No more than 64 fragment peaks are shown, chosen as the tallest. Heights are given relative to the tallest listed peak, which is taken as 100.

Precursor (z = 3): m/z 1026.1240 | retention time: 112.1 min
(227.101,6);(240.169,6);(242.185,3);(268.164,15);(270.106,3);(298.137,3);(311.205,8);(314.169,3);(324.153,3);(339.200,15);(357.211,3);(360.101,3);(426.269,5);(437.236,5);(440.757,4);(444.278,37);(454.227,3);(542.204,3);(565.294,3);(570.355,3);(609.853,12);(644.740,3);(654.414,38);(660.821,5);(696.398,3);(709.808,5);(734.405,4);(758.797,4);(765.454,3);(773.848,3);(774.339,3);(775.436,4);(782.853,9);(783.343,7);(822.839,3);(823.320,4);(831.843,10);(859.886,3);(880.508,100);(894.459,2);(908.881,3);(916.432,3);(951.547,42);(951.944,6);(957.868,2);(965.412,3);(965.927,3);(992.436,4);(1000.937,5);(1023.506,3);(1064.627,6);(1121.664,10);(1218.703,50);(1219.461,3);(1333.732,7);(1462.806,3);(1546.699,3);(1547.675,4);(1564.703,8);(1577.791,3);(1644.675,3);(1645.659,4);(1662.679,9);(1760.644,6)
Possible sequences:
1. AELKKGS[Phospho]S[Phospho]EES[Phospho]LDEDPGLAPEPLPTVK (confidence 95%)
PTMs: phosphorylation on S7, phosphorylation on S8 and phosphorylation on S11; Chemical formula: C123H205N30O55P3; Theoretical neutral mass: 3075.3379 Da; Explained intensity: 73%; Observed mass: 3075.350 Da
Matched peaks:
880.51: y8
1218.70: y12
951.55: y9
654.41: y6
444.28: y4
339.20: int(PGLA)
268.16: int(PGL)
609.85: y12++
1333.73: y13
1064.63: y10
227.10: int(PE)
1760.64: b15-H3PO4
437.24: int(PEPL)
426.27: y4-H2O
440.76: y8++
758.80: b13-H3PO4++
992.44: b9-H3PO4
823.32: b14-H3PO4++
242.19: int(LK)
570.36: b5
565.29: int(PGLAPE)
314.17: b3
1577.79: y15
1219.46: b10
644.74: b11-H3PO4++
696.40: b7-H3PO4
324.15: int(PEP)
270.11: int(DPG)
360.10: int(DED)
298.14: int(APE)
765.45: y7-H2O
957.87: b17-H3PO4++

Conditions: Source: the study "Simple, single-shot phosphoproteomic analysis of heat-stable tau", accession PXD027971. The study's record names Macaca mulatta and Rattus norvegicus. The sample: material: dorsolateral prefrontal cortex; time: 25.3 years of age; age group: aged; extract: heat-stable fraction, TiO2 phosphopeptide enrichment. The protease here was trypsin. The spectra were recorded on Q Exactive.